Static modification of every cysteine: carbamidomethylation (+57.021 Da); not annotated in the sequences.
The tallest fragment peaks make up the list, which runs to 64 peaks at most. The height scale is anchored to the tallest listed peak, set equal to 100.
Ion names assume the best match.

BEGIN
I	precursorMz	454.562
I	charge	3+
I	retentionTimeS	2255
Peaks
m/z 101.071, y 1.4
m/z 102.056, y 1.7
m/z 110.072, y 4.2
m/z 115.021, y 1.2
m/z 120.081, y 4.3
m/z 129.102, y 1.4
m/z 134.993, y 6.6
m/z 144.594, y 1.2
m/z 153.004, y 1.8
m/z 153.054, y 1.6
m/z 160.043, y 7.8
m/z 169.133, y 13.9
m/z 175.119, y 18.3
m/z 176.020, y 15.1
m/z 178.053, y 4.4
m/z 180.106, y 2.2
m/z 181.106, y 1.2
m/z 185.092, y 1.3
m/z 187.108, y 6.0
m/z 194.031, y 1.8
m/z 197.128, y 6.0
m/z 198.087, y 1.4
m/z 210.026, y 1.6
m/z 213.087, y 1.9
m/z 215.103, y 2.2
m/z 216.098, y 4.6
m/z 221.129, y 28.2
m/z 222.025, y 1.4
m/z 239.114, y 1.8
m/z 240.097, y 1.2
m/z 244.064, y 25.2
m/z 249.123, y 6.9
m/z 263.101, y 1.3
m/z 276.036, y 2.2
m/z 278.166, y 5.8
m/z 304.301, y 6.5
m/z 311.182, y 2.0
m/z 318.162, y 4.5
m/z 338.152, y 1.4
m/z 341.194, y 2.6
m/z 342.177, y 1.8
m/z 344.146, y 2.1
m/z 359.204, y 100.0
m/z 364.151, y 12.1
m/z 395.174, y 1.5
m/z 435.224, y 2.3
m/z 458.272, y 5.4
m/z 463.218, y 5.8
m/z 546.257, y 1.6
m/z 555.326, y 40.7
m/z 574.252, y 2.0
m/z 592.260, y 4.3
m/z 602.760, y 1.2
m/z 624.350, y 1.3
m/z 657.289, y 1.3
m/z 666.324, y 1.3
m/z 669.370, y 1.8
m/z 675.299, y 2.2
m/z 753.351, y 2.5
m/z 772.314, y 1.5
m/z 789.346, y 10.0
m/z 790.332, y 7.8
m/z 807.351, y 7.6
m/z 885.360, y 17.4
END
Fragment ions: 175.119 -> y_1, 359.204 -> y_3, 180.106 -> y_3^2, 458.272 -> y_4, 555.326 -> y_5, 278.166 -> y_5^2, 669.370 -> y_6, 249.123 -> b_2, 364.151 -> b_3, 463.218 -> b_4, 592.260 -> b_5, 807.351 -> b_7, 341.194 -> y_3-H2O, 342.177 -> y_3-NH3, 574.252 -> b_5-H2O, 675.299 -> b_6-H2O, 789.346 -> b_7-H2O, 790.332 -> b_7-NH3, 221.129 -> a_2, 435.224 -> a_4, 169.133 -> internal-PV-CO, 185.092 -> internal-PS, 187.108 -> internal-DV-CO, 197.128 -> internal-PV, 198.087 -> internal-TN-H2O, 215.103 -> internal-DV, 216.098 -> internal-TN, 263.101 -> internal-FD, 344.146 -> internal-DVE, 102.056 -> imm(E), 120.081 -> imm(F)
Sequence: TFDVETNPVPSR
Conf.: confident, 99%
Chemical formula: C59H92N16O21; From protein: Zinc finger protein 12 (ZNF12, P17014); Protein's organism: Homo sapiens; Neutral mass: 1360.664 Da; Residues whose order the peaks leave open: T1-F2, P10-S11

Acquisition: Biological source: Homo sapiens. Sample details: strain: U2OS; material: cells; method: Q Exactive HF; fraction: F2. The peptides result from digestion with trypsin. Fragmentation method: HCD.